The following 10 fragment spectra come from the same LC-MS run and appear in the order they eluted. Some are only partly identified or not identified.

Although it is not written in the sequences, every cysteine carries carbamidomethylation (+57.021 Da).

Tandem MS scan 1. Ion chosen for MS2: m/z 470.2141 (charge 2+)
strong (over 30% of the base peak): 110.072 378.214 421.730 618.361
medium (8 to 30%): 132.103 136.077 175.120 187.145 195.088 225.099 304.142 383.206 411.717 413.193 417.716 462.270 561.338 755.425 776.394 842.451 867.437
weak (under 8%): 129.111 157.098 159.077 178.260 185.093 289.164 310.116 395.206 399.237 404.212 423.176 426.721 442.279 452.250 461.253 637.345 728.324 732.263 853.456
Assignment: NPGEHDGTI - 65%
Ion assignments: y1 at 132.103, y7 at 728.324, y8(2+) at 413.193, imm(H) at 110.072

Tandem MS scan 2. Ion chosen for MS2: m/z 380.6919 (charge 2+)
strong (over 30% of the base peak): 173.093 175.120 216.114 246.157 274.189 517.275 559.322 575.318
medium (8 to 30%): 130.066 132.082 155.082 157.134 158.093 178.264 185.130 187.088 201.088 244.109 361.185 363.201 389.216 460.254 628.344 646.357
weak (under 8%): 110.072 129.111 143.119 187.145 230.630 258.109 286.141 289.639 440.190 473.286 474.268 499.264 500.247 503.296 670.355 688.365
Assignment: GWGPTSR - 65%
Ion assignments: y1 at 175.120, y3 at 363.201, y4 at 460.254, y4(2+) at 230.630, y5 at 517.275, b2 at 244.109, y1-17 at 158.093, y5-18 at 499.264, y5-17 at 500.247, a2 at 216.114, int PTS at 286.141

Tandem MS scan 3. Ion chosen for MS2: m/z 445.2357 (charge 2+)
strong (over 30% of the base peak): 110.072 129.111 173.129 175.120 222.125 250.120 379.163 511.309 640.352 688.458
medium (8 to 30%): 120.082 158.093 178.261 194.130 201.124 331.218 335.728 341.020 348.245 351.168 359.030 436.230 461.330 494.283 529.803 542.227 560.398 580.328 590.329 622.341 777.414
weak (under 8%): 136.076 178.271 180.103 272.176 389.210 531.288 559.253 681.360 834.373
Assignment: no confident match

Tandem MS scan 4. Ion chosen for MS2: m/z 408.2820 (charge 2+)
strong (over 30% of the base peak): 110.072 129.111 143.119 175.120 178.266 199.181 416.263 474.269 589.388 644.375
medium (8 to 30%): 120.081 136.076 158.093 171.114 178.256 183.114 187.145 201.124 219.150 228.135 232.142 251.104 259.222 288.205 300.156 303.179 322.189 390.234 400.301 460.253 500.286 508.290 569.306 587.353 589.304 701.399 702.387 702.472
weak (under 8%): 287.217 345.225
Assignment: unknown

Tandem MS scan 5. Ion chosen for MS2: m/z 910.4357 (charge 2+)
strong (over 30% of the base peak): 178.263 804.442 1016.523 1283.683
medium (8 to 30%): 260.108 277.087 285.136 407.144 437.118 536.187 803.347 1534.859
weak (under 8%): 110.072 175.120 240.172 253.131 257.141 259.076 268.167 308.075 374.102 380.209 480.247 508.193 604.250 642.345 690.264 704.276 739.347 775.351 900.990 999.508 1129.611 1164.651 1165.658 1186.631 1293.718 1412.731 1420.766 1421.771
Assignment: unidentified

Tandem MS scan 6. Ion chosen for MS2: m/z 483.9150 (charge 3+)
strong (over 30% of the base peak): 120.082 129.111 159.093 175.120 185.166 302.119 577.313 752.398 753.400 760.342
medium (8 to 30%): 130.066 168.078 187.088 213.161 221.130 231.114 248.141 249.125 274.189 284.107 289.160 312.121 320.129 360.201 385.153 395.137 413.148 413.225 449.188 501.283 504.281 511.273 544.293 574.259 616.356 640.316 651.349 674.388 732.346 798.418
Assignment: RGTDGSWIPAFSR - 70%
Ion assignments: y1 at 175.120, y5 at 577.313, y5(2+) at 289.160, b6 at 574.259, b7 at 760.342, a7 at 732.346, imm(F) at 120.082, imm(W) at 159.093

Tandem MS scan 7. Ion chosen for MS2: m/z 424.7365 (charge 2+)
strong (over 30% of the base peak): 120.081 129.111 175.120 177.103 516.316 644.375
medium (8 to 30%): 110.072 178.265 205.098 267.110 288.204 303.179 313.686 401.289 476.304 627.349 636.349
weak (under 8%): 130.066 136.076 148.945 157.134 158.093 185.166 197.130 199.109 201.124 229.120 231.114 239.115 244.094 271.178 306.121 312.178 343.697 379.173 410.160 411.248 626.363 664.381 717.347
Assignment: GFQDLLR - 90%
Chemical formula: C38H61N11O11
Calculated monoisotopic mass: 847.4552 Da
Cleavages seen: 5 of 6
Source protein: histidine kinase (feuQ, Q2KAP4)
Ion assignments: y1 at 175.120, y2 at 288.204, y3 at 401.289, y4 at 516.316, y5 at 644.375, b2 at 205.098, y1-17 at 158.093, y2-17 at 271.178, y5-18 at 626.363, y5-17 at 627.349, y5-18(2+) at 313.686, a2 at 177.103, int DL-28 at 201.124, int DL at 229.120, int QD at 244.094, imm(F) at 120.081

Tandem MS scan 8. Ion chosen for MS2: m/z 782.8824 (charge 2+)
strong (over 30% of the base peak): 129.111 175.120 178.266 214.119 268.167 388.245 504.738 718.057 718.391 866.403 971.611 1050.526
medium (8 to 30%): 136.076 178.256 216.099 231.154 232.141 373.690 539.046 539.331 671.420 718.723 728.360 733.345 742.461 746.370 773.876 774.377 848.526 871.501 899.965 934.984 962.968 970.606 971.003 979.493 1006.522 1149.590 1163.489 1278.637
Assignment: NTAEVALYLDNGER - 80%
Ion assignments: y1 at 175.120, y7 at 866.403, y8 at 979.493, y9 at 1050.526, y10 at 1149.590, y11 at 1278.637, b2 at 216.099, prec-18(2+) at 773.876, prec-17(2+) at 774.377, imm(Y) at 136.076

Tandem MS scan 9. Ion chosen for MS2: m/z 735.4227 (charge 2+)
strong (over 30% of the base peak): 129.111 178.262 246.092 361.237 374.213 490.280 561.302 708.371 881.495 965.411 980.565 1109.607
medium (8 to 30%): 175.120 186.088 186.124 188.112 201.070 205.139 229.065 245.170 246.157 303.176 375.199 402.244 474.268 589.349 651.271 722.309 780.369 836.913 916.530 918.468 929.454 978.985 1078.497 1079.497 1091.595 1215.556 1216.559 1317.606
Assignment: no reliable match
Seems to contain ions of: MNVGQILETHLGWACAGMGR [z=3] - y1 at 175.120, b2 at 246.092, y6 at 651.271, y7 at 722.309, y9 at 965.411, y10 at 1078.497, y11 at 1215.556

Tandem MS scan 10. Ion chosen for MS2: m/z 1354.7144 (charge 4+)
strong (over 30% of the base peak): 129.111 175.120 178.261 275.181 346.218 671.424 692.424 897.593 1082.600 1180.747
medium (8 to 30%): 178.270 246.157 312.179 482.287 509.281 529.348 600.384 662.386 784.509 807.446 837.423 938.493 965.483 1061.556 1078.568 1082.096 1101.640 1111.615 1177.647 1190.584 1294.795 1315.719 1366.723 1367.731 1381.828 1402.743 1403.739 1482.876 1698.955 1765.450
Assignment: no confident match

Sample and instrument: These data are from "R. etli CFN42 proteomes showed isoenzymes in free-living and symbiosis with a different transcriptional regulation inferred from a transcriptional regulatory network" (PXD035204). The sample under study is from Rhizobium etli CFN 42. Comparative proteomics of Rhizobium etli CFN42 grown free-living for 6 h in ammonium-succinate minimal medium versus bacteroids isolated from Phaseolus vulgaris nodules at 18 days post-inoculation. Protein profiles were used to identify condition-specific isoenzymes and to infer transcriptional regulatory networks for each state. Sample conditions: strain: CFN42; material: bacteroids from root nodules; setting: symbiosis with Phaseolus vulgaris; time: 18 days post-inoculation. Digestion: trypsin. The measurements used LTQ as the mass spectrometer and HCD for fragmentation.